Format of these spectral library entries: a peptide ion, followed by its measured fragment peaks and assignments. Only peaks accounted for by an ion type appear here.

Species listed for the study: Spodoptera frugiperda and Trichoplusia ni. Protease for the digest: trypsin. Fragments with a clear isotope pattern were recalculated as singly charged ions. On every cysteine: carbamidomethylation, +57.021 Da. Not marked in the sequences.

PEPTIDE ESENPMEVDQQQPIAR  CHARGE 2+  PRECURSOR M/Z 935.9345
(1411.698 100) <y12>
(456.292 95) <y4>
(955.497 82) <y8>
(1054.563 72) <y9>
(1183.607 59) <y10>
(840.468 58) <y7>
(175.119 53) <y1>
(358.143 41) <int. PME>
(199.071 26) <b2-18>
(1314.647 24) <y11>
(584.351 22) <y5>
(229.100 20) <int. PM>
(201.106 20) <int. PM-28>
(712.410 19) <y6>
(244.093 17) <int. EN>
(328.113 17) <b3-18>
(226.082 16) <int. EN-18>
(540.195 16) <b5-17>
(246.156 14) <y2>
(442.156 14) <b4-18>
(823.443 14) <y7-17>
(1393.687 11) <y12-18>
(457.211 11) <int. PMEV>
(439.266 11) <y4-17>
(572.238 10) <int. PMEVD>
(217.081 9) <b2>
(539.209 9) <b5-18>
(1166.584 8) <y10-17>
(158.092 8) <y1-17>
(671.235 7) <b6-17>
(938.469 7) <y8-17>
(346.124 7) <b3>
(472.185 6) <int. ENPM>
(1165.596 6) <y10-18>
(1525.738 6) <y13>
(567.327 6) <y5-17>
(331.123 5) <int. SEN>
(189.087 5) <a2>
Est. probability: 0.99